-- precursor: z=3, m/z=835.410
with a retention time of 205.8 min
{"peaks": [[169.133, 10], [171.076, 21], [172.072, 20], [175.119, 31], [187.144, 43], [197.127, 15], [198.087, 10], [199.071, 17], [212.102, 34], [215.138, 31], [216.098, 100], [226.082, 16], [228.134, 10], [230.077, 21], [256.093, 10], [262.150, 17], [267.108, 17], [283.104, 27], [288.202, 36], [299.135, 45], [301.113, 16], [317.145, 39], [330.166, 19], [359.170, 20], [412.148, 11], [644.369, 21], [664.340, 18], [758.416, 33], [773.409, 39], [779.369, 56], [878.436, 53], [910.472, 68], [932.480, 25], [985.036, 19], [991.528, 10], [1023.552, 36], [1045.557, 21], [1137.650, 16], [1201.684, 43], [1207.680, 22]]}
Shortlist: {"TNTLDMQSSGFDALLHEVQEIR": 0.90}
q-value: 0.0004; Taxon: Mus musculus; Precursor neutral mass: 2503.208 Da
Peak identities: y1+ 175.119, TL-CO internal 187.144, TL-H2O internal 197.127, b2-H2O+ 198.087, b2-NH3+ 199.071, TL internal 215.138, b2+ 216.098, VQ internal 228.134, HE internal 267.108, y2+ 288.202, b3-H2O+ 299.135, b3+ 317.145, TLD internal 330.166, y5+ 644.369, y6+ 773.409, y7+ 910.472, y8+ 1023.552, y10+ 1207.680

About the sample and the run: In terms of species, the sample is from Mus musculus. The peptides result from digestion with trypsin. MS instrument: Q Exactive | fragmentation: HCD.